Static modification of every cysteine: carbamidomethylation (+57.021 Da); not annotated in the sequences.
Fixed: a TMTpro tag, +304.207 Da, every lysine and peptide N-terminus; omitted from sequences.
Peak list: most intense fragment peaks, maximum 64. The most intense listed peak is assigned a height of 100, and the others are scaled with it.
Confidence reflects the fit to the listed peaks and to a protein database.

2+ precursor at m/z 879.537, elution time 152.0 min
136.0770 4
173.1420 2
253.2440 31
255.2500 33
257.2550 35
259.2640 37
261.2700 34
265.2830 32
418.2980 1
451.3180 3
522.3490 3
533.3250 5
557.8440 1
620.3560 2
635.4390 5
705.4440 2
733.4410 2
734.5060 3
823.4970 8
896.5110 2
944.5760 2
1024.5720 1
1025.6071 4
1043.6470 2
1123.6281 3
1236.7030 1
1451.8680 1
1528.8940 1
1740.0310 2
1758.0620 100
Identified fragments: {"immonium Y": 136.0770, "b1": 418.2980, "y1": 451.3180, "y2": 522.3490, "b2": 533.3250, "b3": 620.3560, "y3": 635.4390, "a4": 705.4440, "b4": 733.4410, "y4": 734.5060, "b5": 896.5110, "b6": 1024.5720, "b7": 1123.6281, "b8": 1236.7030, "precursor": 1758.0620}
Possible sequences: {"LDSIYQVLAK": "90%"}
Monoisotopic mass: 1757.0584 Da | Bond coverage: 9 of 9 | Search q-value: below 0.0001 | From protein: E3 ubiquitin/ISG15 ligase TRIM25 (Trim25, A0A8C2M594) | Residues: 270-279 | Observed mass: 1757.059 Da

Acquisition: Derived from Cricetulus griseus. Sample conditions: run type: fraction series; strain: CHO-K1 GS; material: cells; extract: tryptic peptides, high pH reversed-phase fraction; fraction: fraction 4. The digesting enzyme was trypsin. The mass spectrometer used for acquisition was timsTOF Pro.